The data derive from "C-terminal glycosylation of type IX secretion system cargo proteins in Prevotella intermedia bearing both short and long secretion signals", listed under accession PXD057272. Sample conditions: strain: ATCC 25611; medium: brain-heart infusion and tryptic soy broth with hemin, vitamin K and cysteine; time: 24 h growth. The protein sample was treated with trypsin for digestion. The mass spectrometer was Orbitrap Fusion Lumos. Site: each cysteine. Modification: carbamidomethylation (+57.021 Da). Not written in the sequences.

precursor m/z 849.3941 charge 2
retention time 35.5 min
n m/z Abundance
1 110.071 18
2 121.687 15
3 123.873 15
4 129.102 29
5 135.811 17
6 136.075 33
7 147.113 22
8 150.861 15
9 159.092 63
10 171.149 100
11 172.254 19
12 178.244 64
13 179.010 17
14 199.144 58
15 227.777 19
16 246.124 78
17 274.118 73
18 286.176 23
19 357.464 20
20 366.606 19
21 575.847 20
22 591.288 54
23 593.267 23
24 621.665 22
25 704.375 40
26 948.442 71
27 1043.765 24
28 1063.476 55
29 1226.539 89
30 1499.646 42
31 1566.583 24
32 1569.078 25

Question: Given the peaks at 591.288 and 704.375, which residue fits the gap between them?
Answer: The spacing comes out at 113.087. That corresponds to leucine or isoleucine (L/I), residue mass 113.084.

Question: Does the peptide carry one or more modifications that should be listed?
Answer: Yes. Modification entry: deamidation on N7.

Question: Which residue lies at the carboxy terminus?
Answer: K (lysine).

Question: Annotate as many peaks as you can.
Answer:
147.113 → y1 +K
591.288 → y5
704.375 → y6 +I
948.442 → y8 +N[Deamidated]E
1063.476 → y9 +D
1226.539 → y10 +Y
1499.646 → y12 +SW
199.144 → b2 +VV
286.176 → b3 +S
129.102 → y1-H2O
171.149 → a2
246.124 → internal SW-CO
274.118 → internal SW
110.071 → immonium H
136.075 → immonium Y
159.092 → immonium W

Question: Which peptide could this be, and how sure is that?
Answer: VVSWYDN[Deamidated]EIGYSHK, 0.95

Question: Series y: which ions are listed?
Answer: y1, y5, y6, y8, y9, y10 and y12.